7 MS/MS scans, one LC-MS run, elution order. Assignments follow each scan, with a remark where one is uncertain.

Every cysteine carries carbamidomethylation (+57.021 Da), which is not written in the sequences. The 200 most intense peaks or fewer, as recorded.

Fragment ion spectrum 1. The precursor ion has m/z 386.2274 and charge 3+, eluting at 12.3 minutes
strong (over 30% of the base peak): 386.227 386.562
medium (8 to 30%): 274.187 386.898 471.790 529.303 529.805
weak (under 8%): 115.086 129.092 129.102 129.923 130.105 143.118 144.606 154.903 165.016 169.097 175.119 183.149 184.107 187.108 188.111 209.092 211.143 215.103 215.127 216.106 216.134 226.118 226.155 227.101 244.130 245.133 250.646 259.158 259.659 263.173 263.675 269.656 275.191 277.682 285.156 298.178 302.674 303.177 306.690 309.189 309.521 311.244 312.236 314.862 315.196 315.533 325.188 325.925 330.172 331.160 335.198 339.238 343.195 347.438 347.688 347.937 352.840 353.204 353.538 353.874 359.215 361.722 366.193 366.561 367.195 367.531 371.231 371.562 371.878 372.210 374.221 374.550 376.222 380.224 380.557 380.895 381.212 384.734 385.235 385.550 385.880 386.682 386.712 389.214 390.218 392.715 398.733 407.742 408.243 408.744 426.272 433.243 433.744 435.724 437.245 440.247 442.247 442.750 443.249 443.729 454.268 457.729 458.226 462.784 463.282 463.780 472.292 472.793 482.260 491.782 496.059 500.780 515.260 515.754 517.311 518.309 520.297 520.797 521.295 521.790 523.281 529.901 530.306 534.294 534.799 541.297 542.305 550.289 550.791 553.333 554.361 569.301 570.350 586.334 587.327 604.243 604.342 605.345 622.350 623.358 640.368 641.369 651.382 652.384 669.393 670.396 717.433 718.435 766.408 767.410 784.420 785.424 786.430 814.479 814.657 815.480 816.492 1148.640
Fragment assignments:
175.119: y1 +R
274.187: y2 +V
389.214: y3 +D
517.311: y4 +K
259.158: y4^2
604.342: y5 +S
302.674: y5^2
359.215: y6^2 +I
814.479: y7 +P
407.742: y7^2
471.790: y8^2 +K
314.862: y8^3
529.303: y9^2 +D
353.204: y9^3
215.103: b2 +VD
343.195: b3 +K
440.247: b4 +P
553.333: b5 +I
640.368: b6 +S
442.247: b8^2 +KD
491.782: b9^2 +V
250.646: y4-NH3^2
586.334: y5-H2O
398.733: y7-H2O^2
462.784: y8-H2O^2
520.297: y9-H2O^2
325.188: b3-H2O
622.350: b6-H2O
376.222: b7-NH3^2
433.243: b8-H2O^2
187.108: a2
380.224: precursor-H2O^3
386.227: precursor^3
183.149: int. PI-CO
211.143: int. PI
216.134: int. SK
226.155: int. KP
244.130: int. DK
298.178: int. PIS
331.160: int. SKD
339.238: int. KPI
426.272: int. KPIS
454.268: int. DKPI
541.297: int. PISKD
188.111: a2 M+1
216.106: b2 M+1
245.133: int. DK M+1
259.659: y4^2 M+1
275.191: y2 M+1
303.177: y5^2 M+1
315.196: y8^3 M+1
315.533: y8^3 M+2
353.538: y9^3 M+1
353.874: y9^3 M+2
380.557: precursor-H2O^3 M+1
380.895: precursor-H2O^3 M+2
386.562: precursor^3 M+1
386.898: precursor^3 M+2
390.218: y3 M+1
408.243: y7^2 M+1
408.744: y7^2 M+2
433.744: b8-H2O^2 M+1
442.750: b8^2 M+1
443.249: b8^2 M+2
463.282: y8-H2O^2 M+1
463.780: y8-H2O^2 M+2
472.292: y8^2 M+1
472.793: y8^2 M+2
518.309: y4 M+1
520.797: y9-H2O^2 M+1
521.295: y9-H2O^2 M+2
529.805: y9^2 M+1
530.306: y9^2 M+2
542.305: int. PISKD M+1
605.345: y5 M+1
641.369: b6 M+1
815.480: y7 M+1
Interpretation: VDKPISKDVR
Assignment confidence: 0.99

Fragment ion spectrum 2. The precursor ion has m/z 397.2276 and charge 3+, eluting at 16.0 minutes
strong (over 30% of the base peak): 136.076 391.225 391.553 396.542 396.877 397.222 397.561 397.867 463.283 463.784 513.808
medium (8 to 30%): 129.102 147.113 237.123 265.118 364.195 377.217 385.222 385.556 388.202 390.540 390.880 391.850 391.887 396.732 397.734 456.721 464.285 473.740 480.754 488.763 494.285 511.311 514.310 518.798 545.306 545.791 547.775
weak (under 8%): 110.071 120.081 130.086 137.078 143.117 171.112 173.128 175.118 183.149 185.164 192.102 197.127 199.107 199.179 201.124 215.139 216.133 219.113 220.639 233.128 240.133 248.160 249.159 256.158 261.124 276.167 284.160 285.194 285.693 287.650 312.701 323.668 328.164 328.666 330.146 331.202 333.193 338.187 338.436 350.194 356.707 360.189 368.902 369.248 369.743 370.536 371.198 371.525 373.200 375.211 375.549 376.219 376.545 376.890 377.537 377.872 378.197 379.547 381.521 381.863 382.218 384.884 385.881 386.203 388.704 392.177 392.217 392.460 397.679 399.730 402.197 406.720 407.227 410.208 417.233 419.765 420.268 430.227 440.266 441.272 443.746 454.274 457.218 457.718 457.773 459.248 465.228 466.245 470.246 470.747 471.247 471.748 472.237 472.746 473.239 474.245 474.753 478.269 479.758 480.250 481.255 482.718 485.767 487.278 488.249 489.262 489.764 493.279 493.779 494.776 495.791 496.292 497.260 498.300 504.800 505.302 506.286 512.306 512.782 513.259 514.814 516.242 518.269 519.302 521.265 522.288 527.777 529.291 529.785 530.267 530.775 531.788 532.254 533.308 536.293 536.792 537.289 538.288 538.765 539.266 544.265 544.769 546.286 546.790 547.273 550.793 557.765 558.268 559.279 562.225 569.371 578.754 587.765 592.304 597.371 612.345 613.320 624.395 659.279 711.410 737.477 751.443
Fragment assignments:
175.118: y1 +R
440.266: y3 +HK
220.639: y3^2
511.311: y4 +A
256.158: y4^2
624.395: y5 +I
312.701: y5^2
737.477: y6 +L
369.248: y6^2
419.765: y7^2 +T
463.283: y8^2 +S
513.808: y9^2 +T
265.118: b2 +YT
494.285: y4-NH3
454.274: y8-H2O^2
504.800: y9-H2O^2
237.123: a2
391.225: precursor-H2O^3
391.553: precursor-NH3^3
197.127: int. TL-H2O
215.139: int. TL
110.071: imm(H)
136.076: imm(Y)
137.078: imm(Y) M+1
391.887: precursor-NH3^3 M+1
392.217: precursor-NH3^3 M+2
420.268: y7^2 M+1
441.272: y3 M+1
463.784: y8^2 M+1
464.285: y8^2 M+2
505.302: y9-H2O^2 M+1
514.310: y9^2 M+1
514.814: y9^2 M+2
Interpretation: YTSTLIAHKR
Assignment confidence: 0.99

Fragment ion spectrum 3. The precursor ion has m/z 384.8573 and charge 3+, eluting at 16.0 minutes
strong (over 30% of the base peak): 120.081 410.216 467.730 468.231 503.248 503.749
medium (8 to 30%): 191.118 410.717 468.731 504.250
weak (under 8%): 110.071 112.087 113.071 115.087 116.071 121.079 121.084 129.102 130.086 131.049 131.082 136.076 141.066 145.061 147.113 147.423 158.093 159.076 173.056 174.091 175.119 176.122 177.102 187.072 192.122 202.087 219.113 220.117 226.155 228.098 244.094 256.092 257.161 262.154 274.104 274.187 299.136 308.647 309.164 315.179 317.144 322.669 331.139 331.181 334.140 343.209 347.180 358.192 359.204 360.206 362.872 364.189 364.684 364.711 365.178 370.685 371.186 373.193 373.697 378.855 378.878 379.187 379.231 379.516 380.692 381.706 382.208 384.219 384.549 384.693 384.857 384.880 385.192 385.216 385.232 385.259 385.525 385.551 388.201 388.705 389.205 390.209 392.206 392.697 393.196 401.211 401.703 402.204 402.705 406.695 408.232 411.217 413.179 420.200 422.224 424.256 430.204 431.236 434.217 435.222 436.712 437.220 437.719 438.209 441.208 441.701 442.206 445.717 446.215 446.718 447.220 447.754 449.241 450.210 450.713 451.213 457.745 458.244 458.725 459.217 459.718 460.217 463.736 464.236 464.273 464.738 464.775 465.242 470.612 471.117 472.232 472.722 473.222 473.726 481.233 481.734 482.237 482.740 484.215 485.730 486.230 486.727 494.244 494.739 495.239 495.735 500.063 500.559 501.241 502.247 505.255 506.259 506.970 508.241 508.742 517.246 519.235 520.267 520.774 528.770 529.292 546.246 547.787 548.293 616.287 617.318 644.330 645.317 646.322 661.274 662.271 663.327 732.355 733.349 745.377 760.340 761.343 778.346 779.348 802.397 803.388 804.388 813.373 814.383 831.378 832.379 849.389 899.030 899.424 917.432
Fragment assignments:
175.119: y1 +R
274.187: y2 +V
434.217: y3 +C
331.181: y5^2 +RA
381.706: y6^2 +T
410.216: y7^2 +G
467.730: y8^2 +D
503.248: y9^2 +A
219.113: b2 +FA
334.140: b3 +D
158.093: y1-NH3
257.161: y2-NH3
644.330: y5-NH3
322.669: y5-NH3^2
745.377: y6-NH3
373.193: y6-NH3^2
802.397: y7-NH3
401.211: y7-H2O^2
401.703: y7-NH3^2
917.432: y8-NH3
458.725: y8-H2O^2
459.217: y8-NH3^2
494.244: y9-H2O^2
494.739: y9-NH3^2
191.118: a2
378.855: precursor-H2O^3
384.857: precursor^3
131.082: int. GT-CO
141.066: int. GT-H2O
145.061: int. DG-CO
159.076: int. GT
173.056: int. DG
187.072: int. AD
244.094: int. ADG
256.092: int. DGT-H2O
274.104: int. DGT
315.179: int. GTR
430.204: int. DGTR
112.087: imm(R-NH3)
120.081: imm(F)
121.084: imm(F) M+1
176.122: y1 M+1
192.122: a2 M+1
220.117: b2 M+1
373.697: y6-NH3^2 M+1
379.187: precursor-H2O^3 M+1
382.208: y6^2 M+1
385.192: precursor^3 M+1
402.204: y7-NH3^2 M+1
402.705: y7-NH3^2 M+2
410.717: y7^2 M+1
411.217: y7^2 M+2
435.222: y3 M+1
459.718: y8-NH3^2 M+1
460.217: y8-NH3^2 M+2
468.231: y8^2 M+1
468.731: y8^2 M+2
495.239: y9-NH3^2 M+1
503.749: y9^2 M+1
504.250: y9^2 M+2
Interpretation: FADGTRACVR
Assignment confidence: 0.90

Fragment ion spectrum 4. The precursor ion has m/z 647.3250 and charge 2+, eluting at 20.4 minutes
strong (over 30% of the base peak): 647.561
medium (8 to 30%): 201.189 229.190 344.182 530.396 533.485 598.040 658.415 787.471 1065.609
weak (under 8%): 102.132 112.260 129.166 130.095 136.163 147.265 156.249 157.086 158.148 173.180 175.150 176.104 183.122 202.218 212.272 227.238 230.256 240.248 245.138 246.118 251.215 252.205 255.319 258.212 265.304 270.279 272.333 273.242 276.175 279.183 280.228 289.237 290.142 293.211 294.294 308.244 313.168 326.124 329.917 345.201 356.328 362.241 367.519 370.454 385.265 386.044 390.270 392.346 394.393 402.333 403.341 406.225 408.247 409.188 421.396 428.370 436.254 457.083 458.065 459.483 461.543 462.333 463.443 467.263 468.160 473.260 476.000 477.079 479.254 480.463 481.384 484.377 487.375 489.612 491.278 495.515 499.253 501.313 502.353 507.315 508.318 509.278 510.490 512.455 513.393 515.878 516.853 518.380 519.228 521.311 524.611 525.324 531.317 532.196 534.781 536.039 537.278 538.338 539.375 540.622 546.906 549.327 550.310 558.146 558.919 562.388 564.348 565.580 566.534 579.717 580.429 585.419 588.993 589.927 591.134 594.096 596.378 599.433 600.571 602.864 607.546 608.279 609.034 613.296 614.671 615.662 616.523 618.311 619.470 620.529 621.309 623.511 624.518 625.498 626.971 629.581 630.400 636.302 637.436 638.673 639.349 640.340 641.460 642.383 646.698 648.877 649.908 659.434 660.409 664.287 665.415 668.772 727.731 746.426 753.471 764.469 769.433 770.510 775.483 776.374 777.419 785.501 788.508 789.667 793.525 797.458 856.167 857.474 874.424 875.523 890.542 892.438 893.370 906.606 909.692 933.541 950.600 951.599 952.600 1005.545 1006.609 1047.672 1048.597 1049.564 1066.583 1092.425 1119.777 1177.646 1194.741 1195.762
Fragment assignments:
769.433: y6-H2O
Interpretation: VEDYEKQLNR
Assignment confidence: 0.60

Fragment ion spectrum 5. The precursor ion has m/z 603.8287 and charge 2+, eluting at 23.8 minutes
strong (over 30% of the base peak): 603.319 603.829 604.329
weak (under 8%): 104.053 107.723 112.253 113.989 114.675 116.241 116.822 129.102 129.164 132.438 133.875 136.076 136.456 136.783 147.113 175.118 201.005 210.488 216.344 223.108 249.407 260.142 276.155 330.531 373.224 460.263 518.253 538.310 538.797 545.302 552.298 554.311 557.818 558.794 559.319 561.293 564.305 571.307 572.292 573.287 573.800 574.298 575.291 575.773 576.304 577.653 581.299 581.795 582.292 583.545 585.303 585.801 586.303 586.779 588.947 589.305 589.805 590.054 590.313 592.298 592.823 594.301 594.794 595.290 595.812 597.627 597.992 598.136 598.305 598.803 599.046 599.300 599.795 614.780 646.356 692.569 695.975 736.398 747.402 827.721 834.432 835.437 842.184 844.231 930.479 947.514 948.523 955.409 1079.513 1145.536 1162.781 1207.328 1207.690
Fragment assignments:
175.118: y1 +R
545.302: y4 +QIE
646.356: y5 +T
747.402: y6 +T
834.432: y7 +S
947.514: y8 +I
538.310: y9^2 +K
260.142: b2 +MK
373.224: b3 +I
460.263: b4 +S
930.479: y8-NH3
603.829: precursor^2
104.053: imm(M)
604.329: precursor^2 M+1
835.437: y7 M+1
948.523: y8 M+1
Interpretation: MKISTTQIER
Assignment confidence: 0.99

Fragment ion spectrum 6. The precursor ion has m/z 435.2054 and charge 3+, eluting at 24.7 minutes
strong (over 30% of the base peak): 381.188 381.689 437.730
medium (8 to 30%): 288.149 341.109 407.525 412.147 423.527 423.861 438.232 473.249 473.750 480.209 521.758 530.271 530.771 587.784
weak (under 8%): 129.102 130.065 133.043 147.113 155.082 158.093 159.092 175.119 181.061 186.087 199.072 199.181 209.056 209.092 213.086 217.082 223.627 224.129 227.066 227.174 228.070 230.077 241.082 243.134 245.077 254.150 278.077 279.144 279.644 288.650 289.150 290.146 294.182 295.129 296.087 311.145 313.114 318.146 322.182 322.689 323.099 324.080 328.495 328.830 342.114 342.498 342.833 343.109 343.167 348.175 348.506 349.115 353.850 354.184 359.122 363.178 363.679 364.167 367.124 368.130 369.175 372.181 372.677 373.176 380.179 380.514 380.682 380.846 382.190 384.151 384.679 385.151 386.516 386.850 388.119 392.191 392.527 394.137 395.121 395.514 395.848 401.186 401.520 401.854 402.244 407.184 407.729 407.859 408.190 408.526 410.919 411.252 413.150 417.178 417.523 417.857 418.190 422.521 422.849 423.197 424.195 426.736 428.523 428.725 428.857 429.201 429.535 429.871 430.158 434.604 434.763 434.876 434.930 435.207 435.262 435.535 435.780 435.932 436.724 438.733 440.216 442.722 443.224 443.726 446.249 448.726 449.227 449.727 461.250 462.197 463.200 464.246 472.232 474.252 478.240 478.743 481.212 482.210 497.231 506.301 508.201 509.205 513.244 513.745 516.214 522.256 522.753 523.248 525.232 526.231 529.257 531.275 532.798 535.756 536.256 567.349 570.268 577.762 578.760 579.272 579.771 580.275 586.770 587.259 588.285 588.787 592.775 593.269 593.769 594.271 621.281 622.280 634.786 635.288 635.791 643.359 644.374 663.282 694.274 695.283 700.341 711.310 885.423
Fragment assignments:
175.119: y1 +R
290.146: y2 +D
446.249: y3 +R
223.627: y3^2
288.149: y4^2 +E
381.188: y5^2 +W
437.730: y6^2 +L
473.249: y7^2 +A
530.271: y8^2 +N
353.850: y8^3
587.784: y9^2 +D
392.191: y9^3
245.077: b2 +ED
359.122: b3 +N
430.158: b4 +A
158.093: y1-NH3
279.144: y4-H2O^2
372.181: y5-H2O^2
372.677: y5-NH3^2
428.725: y6-H2O^2
464.246: y7-H2O^2
521.758: y8-NH3^2
579.272: y9-NH3^2
227.066: b2-H2O
341.109: b3-H2O
412.147: b4-H2O
525.232: b5-H2O
711.310: b6-H2O
217.082: a2
429.201: precursor-H2O^3
435.207: precursor^3
186.087: int. NA
230.077: int. DN
472.232: int. WER
587.259: int. WERD
159.092: imm(W)
224.129: y3^2 M+1
228.070: b2-H2O M+1
279.644: y4-H2O^2 M+1
288.650: y4^2 M+1
289.150: y4^2 M+2
342.114: b3-H2O M+1
354.184: y8^3 M+1
373.176: y5-NH3^2 M+1
381.689: y5^2 M+1
382.190: y5^2 M+2
392.527: y9^3 M+1
413.150: b4-H2O M+1
429.535: precursor-H2O^3 M+1
429.871: precursor-H2O^3 M+2
438.232: y6^2 M+1
438.733: y6^2 M+2
473.750: y7^2 M+1
474.252: y7^2 M+2
522.256: y8-NH3^2 M+1
522.753: y8-NH3^2 M+2
526.231: b5-H2O M+1
530.771: y8^2 M+1
531.275: y8^2 M+2
579.771: y9-NH3^2 M+1
580.275: y9-NH3^2 M+2
588.285: y9^2 M+1
588.787: y9^2 M+2
Interpretation: EDNALWERDR
Assignment confidence: 0.99

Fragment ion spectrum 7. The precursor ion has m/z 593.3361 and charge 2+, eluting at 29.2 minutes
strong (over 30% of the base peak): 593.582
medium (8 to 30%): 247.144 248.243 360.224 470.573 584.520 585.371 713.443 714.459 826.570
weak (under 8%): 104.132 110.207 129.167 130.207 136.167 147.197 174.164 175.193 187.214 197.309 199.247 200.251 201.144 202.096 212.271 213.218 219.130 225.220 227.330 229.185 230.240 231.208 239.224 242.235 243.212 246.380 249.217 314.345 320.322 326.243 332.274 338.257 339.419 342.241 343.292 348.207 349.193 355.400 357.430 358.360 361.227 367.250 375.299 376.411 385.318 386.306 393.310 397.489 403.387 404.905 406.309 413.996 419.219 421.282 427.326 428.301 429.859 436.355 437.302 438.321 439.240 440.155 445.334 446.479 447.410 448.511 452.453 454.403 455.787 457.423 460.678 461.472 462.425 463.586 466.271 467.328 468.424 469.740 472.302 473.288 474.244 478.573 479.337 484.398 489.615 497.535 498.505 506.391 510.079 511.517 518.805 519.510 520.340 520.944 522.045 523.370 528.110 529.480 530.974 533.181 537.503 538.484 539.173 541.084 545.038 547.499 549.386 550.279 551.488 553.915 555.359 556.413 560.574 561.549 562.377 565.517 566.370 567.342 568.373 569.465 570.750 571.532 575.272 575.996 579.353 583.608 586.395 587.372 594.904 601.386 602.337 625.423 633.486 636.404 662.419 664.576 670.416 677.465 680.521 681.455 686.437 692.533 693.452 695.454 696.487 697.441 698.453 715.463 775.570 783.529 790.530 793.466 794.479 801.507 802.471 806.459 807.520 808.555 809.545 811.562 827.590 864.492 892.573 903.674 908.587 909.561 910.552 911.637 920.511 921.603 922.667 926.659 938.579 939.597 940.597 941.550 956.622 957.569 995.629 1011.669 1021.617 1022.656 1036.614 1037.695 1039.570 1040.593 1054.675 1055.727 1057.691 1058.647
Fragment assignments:
713.443: y6
939.597: y8 +LL
1039.570: b9
348.207: y6-H2O^2
921.603: y8-H2O
1036.614: y9-H2O
518.805: y9-H2O^2
920.511: b8-H2O
940.597: y8 M+1
Interpretation: MDLLKISHTK
Assignment confidence: 0.85

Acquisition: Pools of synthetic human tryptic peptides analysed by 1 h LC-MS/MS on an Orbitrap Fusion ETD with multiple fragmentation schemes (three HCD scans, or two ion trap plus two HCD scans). Sample conditions: run type: standard. The fragmentation method was HCD. Sample: chemically synthesised peptides.